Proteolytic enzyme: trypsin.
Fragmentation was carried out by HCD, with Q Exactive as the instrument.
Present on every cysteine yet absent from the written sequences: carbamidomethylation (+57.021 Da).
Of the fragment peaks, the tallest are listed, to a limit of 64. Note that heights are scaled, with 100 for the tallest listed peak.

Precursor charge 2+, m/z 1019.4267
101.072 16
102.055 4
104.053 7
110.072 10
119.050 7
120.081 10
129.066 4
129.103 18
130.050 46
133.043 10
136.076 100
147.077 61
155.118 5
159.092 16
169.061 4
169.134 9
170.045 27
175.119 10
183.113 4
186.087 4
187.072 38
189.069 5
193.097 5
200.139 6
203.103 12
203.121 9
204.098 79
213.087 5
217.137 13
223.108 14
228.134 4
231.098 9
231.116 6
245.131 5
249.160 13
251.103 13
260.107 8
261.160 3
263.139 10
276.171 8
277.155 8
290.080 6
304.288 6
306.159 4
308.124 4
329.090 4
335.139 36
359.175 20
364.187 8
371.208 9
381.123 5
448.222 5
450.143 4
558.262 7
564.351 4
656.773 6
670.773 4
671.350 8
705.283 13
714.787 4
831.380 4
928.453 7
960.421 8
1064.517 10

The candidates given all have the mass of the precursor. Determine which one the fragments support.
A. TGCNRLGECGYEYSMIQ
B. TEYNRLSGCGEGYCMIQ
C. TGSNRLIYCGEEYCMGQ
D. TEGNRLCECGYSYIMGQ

D; TEGNRLCECGYSYIMGQ. The b and y ion matches total 1 for A, 2 for B, 3 for C and 10 for D.

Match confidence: 99%
Labelled peaks: 136.08: imm. Y, 204.10: y2, 147.08: y1, 130.05: y1-NH3, 187.07: y2-NH3, 335.14: y3, 101.07: imm. Q, 223.11: internal YS-CO, 705.28: b12-H2O++, 249.16: internal YI-CO, 251.10: internal YS, 217.14: internal IM-CO, 203.10: a2, 133.04: imm. C(cam), 231.10: b2, 277.16: internal YI, 364.19: internal SYI, 960.42: b8, 671.35: b6, 104.05: imm. M, 558.26: b5, 290.08: internal CE, 213.09: b2-H2O, 189.07: internal MG, 381.12: internal CGY, 448.22: y4, 245.13: internal IM, 186.09: y2-H2O, 129.07: y1-H2O, 102.06: imm. E, 831.38: b7, 308.12: internal GYS, 670.77: b11++